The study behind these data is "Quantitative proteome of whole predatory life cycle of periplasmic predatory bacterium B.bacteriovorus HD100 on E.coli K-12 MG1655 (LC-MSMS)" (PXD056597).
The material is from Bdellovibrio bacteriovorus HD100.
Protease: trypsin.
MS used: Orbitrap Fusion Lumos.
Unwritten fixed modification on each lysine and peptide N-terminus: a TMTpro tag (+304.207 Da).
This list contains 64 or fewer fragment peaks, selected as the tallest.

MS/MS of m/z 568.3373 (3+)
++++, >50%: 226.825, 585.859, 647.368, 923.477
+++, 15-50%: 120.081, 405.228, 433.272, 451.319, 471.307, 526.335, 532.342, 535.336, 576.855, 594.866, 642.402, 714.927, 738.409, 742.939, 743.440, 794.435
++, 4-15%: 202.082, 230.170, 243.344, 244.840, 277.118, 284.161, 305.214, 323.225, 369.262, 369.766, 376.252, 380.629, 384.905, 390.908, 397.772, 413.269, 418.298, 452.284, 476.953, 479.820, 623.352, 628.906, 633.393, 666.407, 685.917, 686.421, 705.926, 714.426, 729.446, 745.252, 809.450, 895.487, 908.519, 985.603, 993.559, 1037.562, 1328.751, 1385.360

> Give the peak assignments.
369.262: b(1) 2+, 397.772: b(2) 2+, 471.307: b(3) 2+, 535.336: b(4) 2+, 585.859: b(5) 2+, 642.402: b(6) 2+, 685.917: b(7) 2+, 714.426: b(8) 2+, 742.939: b(9) 2+, 526.335: b(4)-H2O 2+, 576.855: b(5)-H2O 2+, 633.393: b(6)-H2O 2+, 202.082: int(SGG), 120.081: F immonium, 305.214: whole tag, 686.421: b(7) 2+ iso1, 714.927: b(8) 2+ iso1, 743.440: b(9) 2+ iso1

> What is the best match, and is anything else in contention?
KGFQTLSGGLS - near certain, 99%